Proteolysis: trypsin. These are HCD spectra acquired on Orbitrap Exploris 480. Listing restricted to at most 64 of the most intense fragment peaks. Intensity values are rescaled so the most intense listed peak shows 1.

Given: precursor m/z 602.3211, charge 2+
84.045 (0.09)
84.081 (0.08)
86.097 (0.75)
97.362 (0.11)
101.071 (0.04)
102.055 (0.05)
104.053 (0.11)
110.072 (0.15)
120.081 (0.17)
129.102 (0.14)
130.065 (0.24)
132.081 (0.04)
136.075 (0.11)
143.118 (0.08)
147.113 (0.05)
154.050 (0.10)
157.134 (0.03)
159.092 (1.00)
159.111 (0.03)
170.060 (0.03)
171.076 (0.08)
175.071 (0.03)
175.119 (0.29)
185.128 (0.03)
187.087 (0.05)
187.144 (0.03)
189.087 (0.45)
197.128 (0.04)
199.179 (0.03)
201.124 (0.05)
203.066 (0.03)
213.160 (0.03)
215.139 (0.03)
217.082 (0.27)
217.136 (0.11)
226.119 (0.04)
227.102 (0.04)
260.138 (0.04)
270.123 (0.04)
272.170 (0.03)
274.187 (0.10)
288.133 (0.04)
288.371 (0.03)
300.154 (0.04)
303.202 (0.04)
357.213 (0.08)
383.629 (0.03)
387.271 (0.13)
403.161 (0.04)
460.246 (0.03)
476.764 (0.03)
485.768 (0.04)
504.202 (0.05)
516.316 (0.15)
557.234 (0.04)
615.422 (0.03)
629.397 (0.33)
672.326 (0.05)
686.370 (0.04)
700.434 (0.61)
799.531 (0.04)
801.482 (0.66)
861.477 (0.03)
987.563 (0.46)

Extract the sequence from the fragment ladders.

The neutral mass of the precursor (m/z 602.3211, 2+) is 1202.628 Da.

y-ion series, C-terminus onward, starting at 19.018 (water plus a proton):
y1 175.119: +156.101 = R
y2 274.187: +99.068 = V
y3 387.271: +113.084 = L/I
y4 516.316: +129.045 = E
y5 629.397: +113.081 = L/I
y6 700.434: +71.037 = A
y7 801.482: +101.048 = T
y8 987.563: +186.081 = W
The whole peptide (MH+) lies 216.07 above the last y ion, matching tentatively D + T, or E + S, order unknown

b series, read from the N-terminus, starting from a proton (1.007):
b2 217.082: +216.075 = tentatively C + L/I, or D + T, or E + S, order unknown
b3 403.161: +186.079 = W

From these steps alone: [216.075]WTALELVR. Any L could be I.

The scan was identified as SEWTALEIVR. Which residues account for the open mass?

- SE: calculated 216.075, observed 216.075
Total: 1202.630 Da calculated, 1202.628 Da from the precursor.

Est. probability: 99%
Labelled peaks: y1 at 175.119, y2 at 274.187, y3 at 387.271, y4 at 516.316, y5 at 629.397, y6 at 700.434, y7 at 801.482, y8 at 987.563, b2 at 217.082, b3 at 403.161, y8-NH3++ at 485.768, b5-H2O at 557.234, a2 at 189.087, int. AL-CO at 157.134, int. AL at 185.128, int. IV at 213.160, int. WT-CO at 260.138, int. WT-H2O at 270.123, int. WT at 288.133, immonium E-H2O at 84.045, immonium L/I at 86.097, immonium E at 102.055, immonium W at 159.092